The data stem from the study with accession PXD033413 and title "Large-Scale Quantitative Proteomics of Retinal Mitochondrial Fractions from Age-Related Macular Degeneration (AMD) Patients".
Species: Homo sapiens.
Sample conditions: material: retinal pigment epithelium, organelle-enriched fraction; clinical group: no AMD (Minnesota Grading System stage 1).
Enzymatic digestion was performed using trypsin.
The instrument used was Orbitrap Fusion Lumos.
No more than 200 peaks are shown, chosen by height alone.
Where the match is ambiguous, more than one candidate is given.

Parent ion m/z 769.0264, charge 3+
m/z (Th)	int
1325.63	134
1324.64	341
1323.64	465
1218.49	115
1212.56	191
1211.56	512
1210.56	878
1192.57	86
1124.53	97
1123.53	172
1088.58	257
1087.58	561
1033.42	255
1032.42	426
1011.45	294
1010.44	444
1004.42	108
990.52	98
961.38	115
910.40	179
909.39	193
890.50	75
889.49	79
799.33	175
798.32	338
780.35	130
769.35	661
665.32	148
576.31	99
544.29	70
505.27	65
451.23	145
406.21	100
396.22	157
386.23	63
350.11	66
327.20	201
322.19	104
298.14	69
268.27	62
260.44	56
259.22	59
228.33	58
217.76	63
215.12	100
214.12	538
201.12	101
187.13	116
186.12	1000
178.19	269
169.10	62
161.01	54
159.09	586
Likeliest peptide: HLC(+57.02)GDTNYAWPTAEIAVMGAK
Reliability: 0.90
Molecular formula: C101H153N27O31S2; Calculated mass: 2304.0667 Da; Intensity explained: 31%; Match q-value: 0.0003; Residues whose order the peaks leave open: H1-N7, A13-I15, M18-K21
Assigned peaks:
159.09: Imm-W
201.12: y2-NH3
406.21: y4
505.27: y5
544.29: y11^2
576.31: y6
798.32: b7
799.33: b7 isotope
889.49: y9
890.50: y9 isotope
961.38: b8
990.52: y10
1004.42: a9
1032.42: b9
1033.42: b9 isotope
1087.58: y11
1088.58: y11 isotope
1218.49: b10
Probably co-isolated: NVISLTEDVDEFR (2+, m/z 768.88): b2 214.12, y2 322.19, b3 327.20, y3 451.23, y5 665.32, y6 780.35, y7 909.39, y8 1010.44, y9 1123.53, y10 1210.56, y11 1323.64